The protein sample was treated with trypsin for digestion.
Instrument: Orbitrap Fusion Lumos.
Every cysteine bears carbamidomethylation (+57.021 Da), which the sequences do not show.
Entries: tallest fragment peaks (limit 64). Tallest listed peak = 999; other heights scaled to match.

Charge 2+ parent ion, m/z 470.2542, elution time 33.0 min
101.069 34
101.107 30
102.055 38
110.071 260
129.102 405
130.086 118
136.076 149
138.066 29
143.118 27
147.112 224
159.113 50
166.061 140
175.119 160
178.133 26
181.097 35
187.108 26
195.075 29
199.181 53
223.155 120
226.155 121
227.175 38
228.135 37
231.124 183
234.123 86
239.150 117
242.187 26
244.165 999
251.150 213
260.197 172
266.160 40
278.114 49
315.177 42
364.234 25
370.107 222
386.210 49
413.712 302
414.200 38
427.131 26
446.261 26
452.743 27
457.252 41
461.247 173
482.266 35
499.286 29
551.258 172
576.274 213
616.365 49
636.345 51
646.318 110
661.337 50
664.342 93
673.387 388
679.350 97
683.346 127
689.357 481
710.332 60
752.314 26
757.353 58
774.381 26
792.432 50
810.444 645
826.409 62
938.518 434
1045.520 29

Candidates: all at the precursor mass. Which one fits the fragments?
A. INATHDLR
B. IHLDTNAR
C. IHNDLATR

B, i.e. IHLDTNAR. Ion matches (b and y): 4 for A, 9 for B and 6 for C.

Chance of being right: 99%
Annotated peaks: 175.119 y1; 461.247 y4; 231.124 y4^2; 576.274 y5; 689.357 y6; 826.409 y7; 413.712 y7^2; 251.150 b2; 364.234 b3; 223.155 a2; 110.071 immonium H
Likely also present: KHGGLGELK [z=2] - 147.112 y1; 260.197 y2; 266.160 b2; 446.261 y4; 616.365 y6; 673.387 y7; 679.350 b7; 792.432 b8; 810.444 y8